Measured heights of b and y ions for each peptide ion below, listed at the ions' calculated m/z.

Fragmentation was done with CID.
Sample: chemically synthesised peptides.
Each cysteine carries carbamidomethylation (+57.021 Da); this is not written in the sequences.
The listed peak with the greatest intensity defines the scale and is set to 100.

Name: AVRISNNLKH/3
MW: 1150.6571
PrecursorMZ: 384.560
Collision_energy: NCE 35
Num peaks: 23
142.589 35 y2^2+
156.077 100 y1
171.113 15 b2
256.153 20 y4^2+
264.169 5 b5^2+
284.172 20 y2
313.174 10 y5^2+
321.190 10 b6^2+
327.214 20 b3
356.690 15 y6^2+
397.256 20 y3
413.233 10 y7^2+
434.754 5 b8^2+
440.298 10 b4
491.283 60 y8^2+
498.801 10 b9^2+
511.299 50 y4
527.330 15 b5
540.817 25 y9^2+
625.342 10 y5
641.373 30 b6
755.416 20 b7
868.500 25 b8

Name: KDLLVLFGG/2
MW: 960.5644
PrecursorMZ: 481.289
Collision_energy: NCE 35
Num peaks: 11
280.129 21 y3
357.213 2 b3
393.213 89 y4
415.263 11 b7^2+
443.773 21 b8^2+
470.297 18 b4
492.282 14 y5
569.366 100 b5
605.366 2 y6
682.450 29 b6
829.518 27 b7

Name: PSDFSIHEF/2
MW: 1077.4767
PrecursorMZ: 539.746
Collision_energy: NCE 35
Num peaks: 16
166.086 8 y1
185.092 7 b2
295.129 3 y2
300.119 13 b3
392.685 22 b7^2+
432.188 23 y3
447.187 14 b4
457.206 100 b8^2+
491.219 1 y8^2+
632.304 17 y5
647.304 5 b6
779.372 13 y6
784.362 24 b7
894.399 26 y7
913.405 5 b8
981.431 21 y8

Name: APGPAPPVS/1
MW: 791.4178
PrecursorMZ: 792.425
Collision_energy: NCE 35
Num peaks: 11
302.171 4 y3
323.171 5 b4
394.208 5 b5
399.224 100 y4
470.261 2 y5
491.261 5 b6
567.314 5 y6
588.314 4 b7
624.335 26 y7
687.382 41 b8
721.388 13 y8

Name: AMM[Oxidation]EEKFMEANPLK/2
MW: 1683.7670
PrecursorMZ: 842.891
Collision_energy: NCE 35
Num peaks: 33
260.197 2 y2
350.120 4 b3
357.250 47 y3
442.188 3 b7^2+
471.293 22 y4
479.163 6 b4
507.708 3 b8^2+
539.292 4 y9^2+
542.330 49 y5
572.230 10 b9^2+
603.813 3 y10^2+
608.205 27 b5
664.770 12 b11^2+
668.334 5 y11^2+
671.372 34 y6
713.296 20 b12^2+
736.300 12 b6
741.852 38 y12^2+
769.838 11 b13^2+
802.413 79 y7
807.372 22 y13^2+
883.369 20 b7
949.481 100 y8
1014.409 21 b8
1077.576 60 y9
1143.452 29 b9
1206.619 28 y10
1214.489 17 b10
1328.532 39 b11
1335.661 19 y11
1425.585 2 b12
1482.697 4 y12
1538.669 13 b13

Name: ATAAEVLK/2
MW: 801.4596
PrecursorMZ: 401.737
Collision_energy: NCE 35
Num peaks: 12
147.113 2 y1
173.092 29 b2
244.129 1 b3
260.197 2 y2
315.166 5 b4
359.265 1 y3
366.219 8 y7^2+
488.308 4 y4
559.345 15 y5
630.382 100 y6
656.361 4 b7
731.430 3 y7

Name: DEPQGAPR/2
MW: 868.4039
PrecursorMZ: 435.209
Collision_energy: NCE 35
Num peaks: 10
245.077 8 b2
272.172 5 y2
313.174 100 y6^2+
343.209 1 y3
400.230 6 y4
470.188 2 b4
527.210 2 b5
528.289 2 y5
598.247 3 b6
625.342 15 y6

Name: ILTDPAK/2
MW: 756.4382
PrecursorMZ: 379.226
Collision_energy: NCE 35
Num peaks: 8
227.175 33 b2
315.203 16 y3
322.684 2 y6^2+
328.223 2 b3
430.230 2 y4
443.250 8 b4
531.277 100 y5
644.361 9 y6

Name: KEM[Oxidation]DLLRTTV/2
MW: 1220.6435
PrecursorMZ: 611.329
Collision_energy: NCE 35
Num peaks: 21
219.134 3 y2
258.145 7 b2
320.182 2 y3
405.180 3 b3
451.742 14 b7^2+
476.283 42 y4
482.760 2 y8^2+
502.266 21 b8^2+
520.207 60 b4
547.282 6 y9^2+
552.790 44 b9^2+
589.367 59 y5
633.291 9 b5
702.451 100 y6
746.375 14 b6
817.478 37 y7
902.476 10 b7
964.513 49 y8
1003.524 2 b8
1093.556 78 y9
1104.572 2 b9

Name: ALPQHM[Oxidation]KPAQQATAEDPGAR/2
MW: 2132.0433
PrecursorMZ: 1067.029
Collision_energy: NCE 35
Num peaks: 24
400.230 100 y4
508.244 2 y10^2+
515.257 3 y5
547.299 1 b5
644.300 4 y6
656.318 2 y13^2+
694.334 7 b6
709.864 2 b13^2+
745.383 4 b14^2+
822.429 4 b7
862.413 3 y16^2+
887.422 4 y9
919.482 5 b8
974.968 24 y18^2+
1015.480 5 y10
1031.510 9 y19^2+
1118.578 5 b10
1214.576 1 y12
1311.629 28 y13
1439.724 6 y14
1489.758 2 b14
1586.759 6 y15
1733.828 78 b16
1958.939 2 b19

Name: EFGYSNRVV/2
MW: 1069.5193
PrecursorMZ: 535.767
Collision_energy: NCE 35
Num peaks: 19
217.155 11 y2
277.118 8 b2
287.669 3 y5^2+
334.140 11 b3
369.201 6 y6^2+
373.256 13 y3
397.711 7 y7^2+
427.693 8 b7^2+
471.246 7 y8^2+
477.227 90 b8^2+
487.299 39 y4
497.203 10 b4
574.331 100 y5
584.235 2 b5
698.278 1 b6
737.394 7 y6
794.416 39 y7
854.379 9 b7
953.448 7 b8

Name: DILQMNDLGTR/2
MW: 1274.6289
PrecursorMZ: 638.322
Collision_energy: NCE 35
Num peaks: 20
229.118 13 b2
276.167 5 y2
333.188 23 y3
342.202 16 b3
446.272 13 y4
467.724 12 y8^2+
470.261 13 b4
524.266 100 y9^2+
561.299 12 y5
580.808 3 y10^2+
601.301 21 b5
675.342 39 y6
715.344 6 b6
806.383 70 y7
830.371 8 b7
934.441 50 y8
943.455 15 b8
1000.477 5 b9
1047.525 16 y9
1101.525 4 b10

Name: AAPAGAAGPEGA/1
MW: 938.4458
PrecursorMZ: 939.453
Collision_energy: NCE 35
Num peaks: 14
368.193 2 b5
373.172 5 y4
430.193 8 y5
439.230 5 b6
501.230 11 y6
510.267 10 b7
567.289 14 b8
572.267 3 y7
629.289 8 y8
664.341 2 b9
793.384 14 b10
797.379 100 y10
850.405 23 b11
868.416 2 y11